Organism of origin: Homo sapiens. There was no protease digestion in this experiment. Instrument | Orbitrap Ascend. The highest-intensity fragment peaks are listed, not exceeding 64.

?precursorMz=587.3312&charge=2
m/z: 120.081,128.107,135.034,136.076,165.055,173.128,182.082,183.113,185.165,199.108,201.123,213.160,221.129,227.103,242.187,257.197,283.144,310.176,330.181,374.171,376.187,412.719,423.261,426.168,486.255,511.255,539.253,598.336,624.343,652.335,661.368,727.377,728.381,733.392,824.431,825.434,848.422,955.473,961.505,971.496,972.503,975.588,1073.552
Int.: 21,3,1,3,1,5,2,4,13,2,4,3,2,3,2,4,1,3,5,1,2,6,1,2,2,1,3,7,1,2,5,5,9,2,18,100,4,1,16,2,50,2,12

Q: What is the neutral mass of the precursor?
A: Evaluating 2 × (m/z − 1.00728) gives 1172.648 Da.

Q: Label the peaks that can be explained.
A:
y1 +Y	182.082
y2 +K	310.176
y3 +L	423.261
y5 +FY	733.392
y6 +D	848.422
y7 +I	961.505
b2 +VI	213.160
a2	185.165
internal-IDF	376.187
internal-DFY	426.168
internal-IDFY	539.253
F immonium	120.081
Y immonium	136.076

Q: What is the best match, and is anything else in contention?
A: VIIDFYLKY - firm, 99%
Probably co-isolated: VTFPEFLRY, 2+, precursor 586.31. Ions: b2 201.123, y4 598.336, y5 727.377, y6 824.431, y7 971.496